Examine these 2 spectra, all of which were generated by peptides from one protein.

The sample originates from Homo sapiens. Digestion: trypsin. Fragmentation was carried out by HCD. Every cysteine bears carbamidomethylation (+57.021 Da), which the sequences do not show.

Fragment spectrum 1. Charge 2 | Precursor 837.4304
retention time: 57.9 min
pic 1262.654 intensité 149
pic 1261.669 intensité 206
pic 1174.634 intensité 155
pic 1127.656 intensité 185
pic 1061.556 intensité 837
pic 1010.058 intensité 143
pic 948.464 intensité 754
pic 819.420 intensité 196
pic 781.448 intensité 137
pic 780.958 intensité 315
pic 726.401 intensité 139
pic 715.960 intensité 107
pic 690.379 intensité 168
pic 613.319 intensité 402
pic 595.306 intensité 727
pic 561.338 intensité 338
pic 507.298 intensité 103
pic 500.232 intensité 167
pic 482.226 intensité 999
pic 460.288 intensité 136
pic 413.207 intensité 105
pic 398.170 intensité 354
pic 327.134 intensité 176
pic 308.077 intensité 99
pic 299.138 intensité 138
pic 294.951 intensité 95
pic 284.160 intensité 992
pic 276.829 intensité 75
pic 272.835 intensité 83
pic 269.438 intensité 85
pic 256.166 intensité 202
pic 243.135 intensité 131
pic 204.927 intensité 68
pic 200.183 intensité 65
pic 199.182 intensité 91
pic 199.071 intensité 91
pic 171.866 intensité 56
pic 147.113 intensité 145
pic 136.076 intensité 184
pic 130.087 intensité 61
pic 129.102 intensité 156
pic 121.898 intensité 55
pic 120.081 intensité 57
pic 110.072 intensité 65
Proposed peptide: (+42.01)-GALESLIEEETGQKK
How sure: 99%
Identified fragments:
482.226: b5-H2O
284.160: b3
1061.556: y9
948.464: y8
595.306: b6-H2O
613.319: b6
561.338: y5
1261.669: y11
256.166: a3
819.420: y7
690.379: y6
500.232: b5
129.102: y1-H2O
1174.634: y10
147.113: y1
726.401: b7
460.288: y4
243.135: internal-LE
413.207: b4
130.087: y1-NH3

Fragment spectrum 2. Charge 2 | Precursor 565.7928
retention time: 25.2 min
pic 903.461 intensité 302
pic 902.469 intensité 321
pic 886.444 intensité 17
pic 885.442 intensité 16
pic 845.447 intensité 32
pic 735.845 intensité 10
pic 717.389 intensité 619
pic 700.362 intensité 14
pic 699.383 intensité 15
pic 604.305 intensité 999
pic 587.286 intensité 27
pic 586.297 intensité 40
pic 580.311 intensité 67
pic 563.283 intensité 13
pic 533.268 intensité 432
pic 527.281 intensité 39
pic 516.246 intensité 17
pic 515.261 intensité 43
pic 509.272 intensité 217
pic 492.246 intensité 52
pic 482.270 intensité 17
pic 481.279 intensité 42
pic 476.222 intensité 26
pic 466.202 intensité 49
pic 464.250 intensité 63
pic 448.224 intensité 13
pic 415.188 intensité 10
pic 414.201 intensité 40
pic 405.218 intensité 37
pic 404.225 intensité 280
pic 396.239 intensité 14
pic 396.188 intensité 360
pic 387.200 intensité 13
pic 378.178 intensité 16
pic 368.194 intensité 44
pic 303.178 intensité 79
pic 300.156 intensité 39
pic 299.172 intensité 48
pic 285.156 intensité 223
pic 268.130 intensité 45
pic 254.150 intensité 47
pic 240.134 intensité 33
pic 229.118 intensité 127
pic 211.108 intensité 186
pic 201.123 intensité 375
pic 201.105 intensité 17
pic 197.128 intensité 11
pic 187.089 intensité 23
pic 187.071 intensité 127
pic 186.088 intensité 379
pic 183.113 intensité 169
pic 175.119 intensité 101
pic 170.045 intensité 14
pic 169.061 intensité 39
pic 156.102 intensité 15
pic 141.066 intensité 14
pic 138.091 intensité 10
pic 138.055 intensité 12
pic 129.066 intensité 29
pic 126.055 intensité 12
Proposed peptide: EVGQLAETQR
How sure: 99%
Identified fragments:
604.305: y5
717.389: y6
533.268: y4
186.088: internal-GQ
201.123: a2
396.188: b4-H2O
902.469: y8
404.225: y3
285.156: internal-VGQ
509.272: b5-H2O
211.108: b2-H2O
229.118: b2
175.119: y1
303.178: y2
580.311: b6-H2O
299.172: internal-GQL
268.130: b3-H2O
515.261: y4-H2O
414.201: b4
586.297: y5-H2O
527.281: b5
845.447: y7
187.089: internal-GQ isotope
516.246: y4-NH3
886.444: y8-NH3 isotope
885.442: y8-NH3
699.383: y6-H2O
700.362: y6-NH3
387.200: y3-NH3

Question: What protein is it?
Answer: Progonadoliberin-1 (GNRH1, P01148).

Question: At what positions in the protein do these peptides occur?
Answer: EVGQLAETQR (51-60), GALESLIEEETGQKK (77-91).

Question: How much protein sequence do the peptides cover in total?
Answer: 25 of the 92 residues, or 27%.